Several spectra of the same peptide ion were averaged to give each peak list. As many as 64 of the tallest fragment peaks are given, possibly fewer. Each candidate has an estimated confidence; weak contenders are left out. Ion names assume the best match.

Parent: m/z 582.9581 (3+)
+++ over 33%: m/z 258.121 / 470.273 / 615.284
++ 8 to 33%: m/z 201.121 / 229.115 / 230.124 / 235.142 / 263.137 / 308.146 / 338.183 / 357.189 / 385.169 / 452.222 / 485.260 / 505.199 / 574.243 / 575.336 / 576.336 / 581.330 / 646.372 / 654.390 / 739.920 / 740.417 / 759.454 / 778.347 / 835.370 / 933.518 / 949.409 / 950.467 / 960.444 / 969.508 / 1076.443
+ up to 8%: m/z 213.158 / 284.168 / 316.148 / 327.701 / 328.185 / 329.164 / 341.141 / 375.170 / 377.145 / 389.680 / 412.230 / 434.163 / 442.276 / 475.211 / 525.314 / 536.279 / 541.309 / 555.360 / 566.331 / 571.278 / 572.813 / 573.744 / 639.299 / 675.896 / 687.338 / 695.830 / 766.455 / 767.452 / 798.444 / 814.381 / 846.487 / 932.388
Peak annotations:
* 338.183 = y2 +YR
* 452.222 = y3 +N
* 615.284 = y4 +Y
* 308.146 = y4++
* 778.347 = y5 +Y
* 389.680 = y5++
* 835.370 = y6 +G
* 949.409 = y7 +N
* 475.211 = y7++
* 639.299 = y11++
* 695.830 = y12++ +L
* 258.121 = b2 +WA
* 357.189 = b3 +V
* 470.273 = b4 +L
* 654.390 = b6 +IA
* 798.444 = b8 +GS
* 969.508 = b10 +NG
* 932.388 = y7-NH3
* 1076.443 = y9-NH3
* 573.744 = y10-H2O++
* 574.243 = y10-NH3++
* 230.124 = a2
* 442.276 = a4
* 213.158 = VL internal
Call: WAVLIAGSNGYYNYR
Confidence: firm
Elemental formula: C82H115N21O22
Theoretical neutral mass: 1745.8526 Da
Explained intensity: 52%
Cleavages seen: 10 of 14

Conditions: The sample was obtained from Zea mays. Acquired with CID fragmentation.